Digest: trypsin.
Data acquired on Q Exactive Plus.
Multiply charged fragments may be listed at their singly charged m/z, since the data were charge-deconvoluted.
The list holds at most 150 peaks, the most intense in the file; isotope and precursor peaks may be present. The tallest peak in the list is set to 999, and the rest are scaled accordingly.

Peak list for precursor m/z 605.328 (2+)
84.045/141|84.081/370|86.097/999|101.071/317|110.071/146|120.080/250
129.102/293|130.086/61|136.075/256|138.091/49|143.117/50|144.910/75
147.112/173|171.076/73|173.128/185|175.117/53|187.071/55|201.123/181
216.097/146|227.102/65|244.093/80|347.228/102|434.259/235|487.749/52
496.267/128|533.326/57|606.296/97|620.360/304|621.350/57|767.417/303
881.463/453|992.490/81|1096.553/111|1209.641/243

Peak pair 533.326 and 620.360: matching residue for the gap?
The residue mass of serine (S) is 87.032, which matches the gap of 87.034.

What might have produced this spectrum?
LSQNFSVSSIK [secure, 99%]

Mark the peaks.
147.11 = y1, 347.23 = y3, 434.26 = y4, 533.33 = y5, 620.36 = y6, 767.42 = y7, 881.46 = y8, 1096.55 = y10, 201.12 = b2, 129.10 = y1-H2O, 130.09 = y1-NH3, 992.49 = y9-NH3, 496.27 = y9-H2O++, 173.13 = a2, 1209.64 = precursor, 216.10 = internal SQ, 84.05 = imm. Q-NH3, 84.08 = imm. K-NH3, 86.10 = imm. L/I, 101.07 = imm. Q, 120.08 = imm. F

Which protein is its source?
TonB-linked outer membrane protein, SusC/RagA family (SAMN05444388_10450, A0A1M5M556), residues 342 to 352.

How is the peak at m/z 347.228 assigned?
That peak, m/z 347.228, is y3: the last 3 residues (SIK), charge 1+.

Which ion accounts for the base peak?
Assignment for m/z 86.097: imm. L/I, i.e. the immonium ion of leucine or isoleucine.